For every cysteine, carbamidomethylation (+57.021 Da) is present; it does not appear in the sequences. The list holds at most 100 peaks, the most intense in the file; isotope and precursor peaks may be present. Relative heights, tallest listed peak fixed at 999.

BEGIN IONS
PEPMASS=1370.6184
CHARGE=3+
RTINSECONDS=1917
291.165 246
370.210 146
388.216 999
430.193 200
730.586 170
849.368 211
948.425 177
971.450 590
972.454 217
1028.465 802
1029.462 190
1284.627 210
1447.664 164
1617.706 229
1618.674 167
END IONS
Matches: {"KADDGQAYVFCQYAPGGNYQDQSVYKQGPPASACPSGK": "60%"}
Precursor neutral mass: 4108.833 Da
Fragment assignments:
| m/z | ion |
|---|---|
| 291.165 | y3 |
| 370.210 | y4-H2O |
| 388.216 | y4 |
| 430.193 | b4 |
| 849.368 | b8 |
| 948.425 | b9 |
| 971.450 | y10 |
| 972.454 | y10 M+1 |
| 1028.465 | y11 |
| 1029.462 | y11 M+1 |
| 1284.627 | y13 |
| 1447.664 | y14 |
| 1617.706 | b14 |

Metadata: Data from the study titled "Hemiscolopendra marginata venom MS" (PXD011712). The sample material stems from Hemiscolopendra marginata. Whole venom (5 ug) trypsin-digested (ProteoExtract kit), spiked with three E. coli standard proteins; nanoLC (Acclaim PepMap C18, 60 min gradient) on Q Exactive HF, data-dependent top-20 HCD, label-free. The sample: material: whole venom; treatment: spiked with E. coli protein standards. The digestion used trypsin.